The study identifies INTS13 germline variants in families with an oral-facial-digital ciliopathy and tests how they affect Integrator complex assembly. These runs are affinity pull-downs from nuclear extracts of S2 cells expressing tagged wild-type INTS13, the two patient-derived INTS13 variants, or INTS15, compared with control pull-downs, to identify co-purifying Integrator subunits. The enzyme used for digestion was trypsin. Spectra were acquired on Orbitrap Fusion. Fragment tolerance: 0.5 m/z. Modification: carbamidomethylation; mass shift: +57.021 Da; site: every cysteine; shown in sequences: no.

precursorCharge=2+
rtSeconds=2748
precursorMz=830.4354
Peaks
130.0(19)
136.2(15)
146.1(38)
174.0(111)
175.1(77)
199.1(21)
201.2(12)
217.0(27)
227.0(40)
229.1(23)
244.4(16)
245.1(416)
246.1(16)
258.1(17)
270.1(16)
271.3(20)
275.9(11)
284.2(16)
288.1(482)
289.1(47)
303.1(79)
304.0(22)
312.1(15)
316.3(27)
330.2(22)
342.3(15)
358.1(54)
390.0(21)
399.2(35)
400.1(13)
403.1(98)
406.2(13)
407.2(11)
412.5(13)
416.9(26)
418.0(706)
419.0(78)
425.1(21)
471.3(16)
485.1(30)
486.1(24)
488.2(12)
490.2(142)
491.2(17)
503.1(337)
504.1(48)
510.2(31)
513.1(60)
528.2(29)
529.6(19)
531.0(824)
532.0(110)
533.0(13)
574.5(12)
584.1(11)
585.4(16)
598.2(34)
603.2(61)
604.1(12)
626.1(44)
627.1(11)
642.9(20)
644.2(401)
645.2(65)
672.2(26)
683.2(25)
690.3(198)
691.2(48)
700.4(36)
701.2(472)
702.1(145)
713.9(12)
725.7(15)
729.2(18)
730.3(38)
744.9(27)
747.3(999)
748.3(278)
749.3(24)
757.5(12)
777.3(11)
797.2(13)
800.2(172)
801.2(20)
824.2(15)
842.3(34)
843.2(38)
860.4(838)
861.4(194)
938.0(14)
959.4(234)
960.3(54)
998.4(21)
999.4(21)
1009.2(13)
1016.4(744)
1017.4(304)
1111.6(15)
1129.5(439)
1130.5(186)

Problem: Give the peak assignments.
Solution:
| m/z | ion |
|---|---|
| 288.1 | y2 +LR |
| 403.1 | y3 +D |
| 490.2 | y4 +S |
| 603.2 | y5 +L |
| 690.3 | y6 +S |
| 747.3 | y7 +G |
| 860.4 | y8 +L |
| 959.4 | y9 +V |
| 1016.4 | y10 +G |
| 1129.5 | y11 +L |
| 174.0 | b1 +(ac)-M |
| 303.1 | b2 +E |
| 418.0 | b3 +D |
| 531.0 | b4 +I |
| 644.2 | b5 +L |
| 701.2 | b6 +G |
| 800.2 | b7 +V |
| 672.2 | y6-18 |
| 730.3 | y7-17 |
| 842.3 | y8-18 |
| 998.4 | y10-18 |
| 513.1 | b4-18 |
| 626.1 | b5-18 |
| 683.2 | b6-18 |
| 146.1 | a1 |
| 390.0 | a3 |
| 503.1 | a4 |
| 419.0 | b3 isotope |
| 491.2 | y4 isotope |
| 532.0 | b4 isotope |
| 604.1 | y5 isotope |
| 627.1 | b5-18 isotope |
| 645.2 | b5 isotope |
| 691.2 | y6 isotope |
| 702.1 | b6 isotope |
| 748.3 | y7 isotope |
| 801.2 | b7 isotope |
| 861.4 | y8 isotope |
| 960.3 | y9 isotope |
| 1017.4 | y10 isotope |
| 1130.5 | y11 isotope |

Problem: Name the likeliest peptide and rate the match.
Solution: (ac)-MEDILGVLGSLSDLR 0.99